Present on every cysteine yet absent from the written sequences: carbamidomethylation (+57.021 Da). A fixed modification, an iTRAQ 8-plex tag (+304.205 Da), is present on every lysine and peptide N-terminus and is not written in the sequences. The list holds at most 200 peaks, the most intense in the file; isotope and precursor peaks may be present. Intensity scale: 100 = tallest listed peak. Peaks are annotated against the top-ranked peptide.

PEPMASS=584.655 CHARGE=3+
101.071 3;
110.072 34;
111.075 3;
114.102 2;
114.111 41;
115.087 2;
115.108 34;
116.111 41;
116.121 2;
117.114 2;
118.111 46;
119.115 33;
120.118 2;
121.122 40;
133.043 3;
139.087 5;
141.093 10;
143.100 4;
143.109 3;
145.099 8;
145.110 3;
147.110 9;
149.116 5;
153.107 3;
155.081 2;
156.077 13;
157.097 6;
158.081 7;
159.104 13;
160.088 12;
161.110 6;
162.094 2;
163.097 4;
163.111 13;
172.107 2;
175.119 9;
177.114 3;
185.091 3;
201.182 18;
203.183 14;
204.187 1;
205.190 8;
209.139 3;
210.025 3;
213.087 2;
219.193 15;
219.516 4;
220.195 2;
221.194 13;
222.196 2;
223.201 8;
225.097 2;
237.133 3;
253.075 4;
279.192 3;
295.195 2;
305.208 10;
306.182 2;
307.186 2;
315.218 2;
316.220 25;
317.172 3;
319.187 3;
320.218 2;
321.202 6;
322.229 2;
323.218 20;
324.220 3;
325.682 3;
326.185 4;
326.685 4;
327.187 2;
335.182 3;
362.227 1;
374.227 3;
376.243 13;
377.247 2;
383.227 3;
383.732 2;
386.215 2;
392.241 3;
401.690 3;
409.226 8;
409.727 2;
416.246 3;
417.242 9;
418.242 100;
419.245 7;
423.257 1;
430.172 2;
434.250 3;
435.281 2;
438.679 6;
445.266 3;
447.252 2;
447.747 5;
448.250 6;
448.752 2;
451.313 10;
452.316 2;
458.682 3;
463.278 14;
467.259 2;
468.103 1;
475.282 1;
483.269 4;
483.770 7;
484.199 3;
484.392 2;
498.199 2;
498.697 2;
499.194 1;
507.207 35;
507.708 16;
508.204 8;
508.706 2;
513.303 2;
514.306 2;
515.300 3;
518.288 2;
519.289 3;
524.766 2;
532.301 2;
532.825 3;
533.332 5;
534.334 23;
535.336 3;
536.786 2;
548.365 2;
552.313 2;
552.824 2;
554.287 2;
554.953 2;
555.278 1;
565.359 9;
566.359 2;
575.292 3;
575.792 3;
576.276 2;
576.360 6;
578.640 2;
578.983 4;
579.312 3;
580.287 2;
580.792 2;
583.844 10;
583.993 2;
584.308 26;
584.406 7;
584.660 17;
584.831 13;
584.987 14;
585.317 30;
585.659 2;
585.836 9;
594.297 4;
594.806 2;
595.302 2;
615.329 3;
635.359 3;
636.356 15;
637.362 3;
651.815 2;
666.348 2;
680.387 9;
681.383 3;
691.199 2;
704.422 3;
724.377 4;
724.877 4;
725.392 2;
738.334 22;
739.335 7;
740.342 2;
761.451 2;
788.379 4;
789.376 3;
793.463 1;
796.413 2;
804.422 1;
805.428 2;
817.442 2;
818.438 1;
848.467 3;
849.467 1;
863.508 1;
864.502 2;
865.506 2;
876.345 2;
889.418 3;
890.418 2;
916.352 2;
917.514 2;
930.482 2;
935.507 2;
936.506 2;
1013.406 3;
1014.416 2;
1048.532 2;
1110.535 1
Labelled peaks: 451.313 y1 +K | 565.359 y2 +N | 680.387 y3 +D | 817.442 y4 +H | 409.226 y4^2 | 1048.532 y7 +GSS | 524.766 y7^2 | 392.241 b1 +S | 463.278 b2 +A | 576.360 b3 +I | 704.422 b4 +Q | 761.451 b5 +G | 848.467 b6 +S | 935.507 b7 +S | 536.786 b8^2 +H | 594.297 b9^2 +D | 580.287 y8-NH3^2 | 445.266 b2-H2O | 435.281 a2 | 548.365 a3 | 578.640 precursor-H2O^3 | 578.983 precursor-NH3^3 | 101.071 imm(Q) | 110.072 imm(H) | 114.102 reporter ion | 114.111 reporter ion | 115.108 reporter ion | 116.111 reporter ion | 116.121 reporter ion | 117.114 reporter ion | 118.111 reporter ion | 119.115 reporter ion | 120.118 reporter ion | 121.122 reporter ion | 111.075 imm(H) 13C | 409.727 y4^2 13C | 452.316 y1 13C | 566.359 y2 13C | 580.792 y8-NH3^2 13C | 849.467 b6 13C | 936.506 b7 13C
Best match: SAIQGSSHDNK, good
Bonds covered: 10 of 10
Protein match: Catenin delta-2 (C7M84_003035, A0A423TP76)
Neutral mass: 1750.943 Da
Residues whose order the peaks leave open: none

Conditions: The sample was obtained from Penaeus vannamei. Experimental condition: material: hepatopancreas; treatment: white spot syndrome virus infection; time: 12 h post infection. Enzymatic digestion was performed using trypsin. The mass spectrometer was Q Exactive HF.